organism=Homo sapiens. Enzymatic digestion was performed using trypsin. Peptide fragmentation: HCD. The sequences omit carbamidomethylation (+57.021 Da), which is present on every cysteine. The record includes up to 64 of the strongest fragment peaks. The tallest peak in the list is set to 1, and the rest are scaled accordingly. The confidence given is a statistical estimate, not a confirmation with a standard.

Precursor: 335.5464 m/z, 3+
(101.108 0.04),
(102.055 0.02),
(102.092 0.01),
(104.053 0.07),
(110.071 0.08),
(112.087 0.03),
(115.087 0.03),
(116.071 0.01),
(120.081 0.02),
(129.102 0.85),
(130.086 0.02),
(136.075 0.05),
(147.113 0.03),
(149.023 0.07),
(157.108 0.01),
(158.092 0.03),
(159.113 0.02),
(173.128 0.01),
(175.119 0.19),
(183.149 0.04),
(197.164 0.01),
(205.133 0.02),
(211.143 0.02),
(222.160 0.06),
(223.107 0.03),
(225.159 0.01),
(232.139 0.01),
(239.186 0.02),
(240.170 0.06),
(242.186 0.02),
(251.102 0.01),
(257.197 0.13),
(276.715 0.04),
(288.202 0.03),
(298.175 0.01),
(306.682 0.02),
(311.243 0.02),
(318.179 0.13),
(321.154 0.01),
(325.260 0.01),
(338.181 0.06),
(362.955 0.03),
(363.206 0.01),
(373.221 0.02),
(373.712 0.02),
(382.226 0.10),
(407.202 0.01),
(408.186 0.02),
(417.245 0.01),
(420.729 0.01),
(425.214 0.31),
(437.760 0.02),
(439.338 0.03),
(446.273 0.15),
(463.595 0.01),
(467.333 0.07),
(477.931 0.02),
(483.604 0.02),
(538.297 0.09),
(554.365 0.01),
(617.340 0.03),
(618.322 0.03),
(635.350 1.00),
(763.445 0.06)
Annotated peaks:
imm(K)	101.11
imm(R-NH3)	112.09
imm(Y)	136.08
y1-H2O	157.11
y1-NH3	158.09
y1	175.12
internal PL-CO	183.15
internal PL	211.14
internal SY-CO	223.11
b2-NH3	225.16
b2	242.19
internal SY	251.10
internal KK	257.20
internal PLS	298.18
y5^2+	318.18
y2-NH3	321.15
y2	338.18
y6-H2O^2+	373.22
y6-NH3^2+	373.71
y6^2+	382.23
y3-H2O	407.20
y3-NH3	408.19
y3	425.21
y7-NH3^2+	437.76
a4	439.34
y7^2+	446.27
b4	467.33
y4	538.30
y5-H2O	617.34
y5-NH3	618.32
y5	635.35
y6	763.45
Putative peptide: IKKPLSYR
Assignment confidence: 0.99
Chemical formula: C47H81N13O11 | Calculated mass: 1003.6179 Da | Mass error: -0.5 ppm | Share of listed intensity explained: 62% | From protein: Protein Wnt-7a (WNT7A, O00755) | Species: Homo sapiens | Neutral mass: 1003.617 Da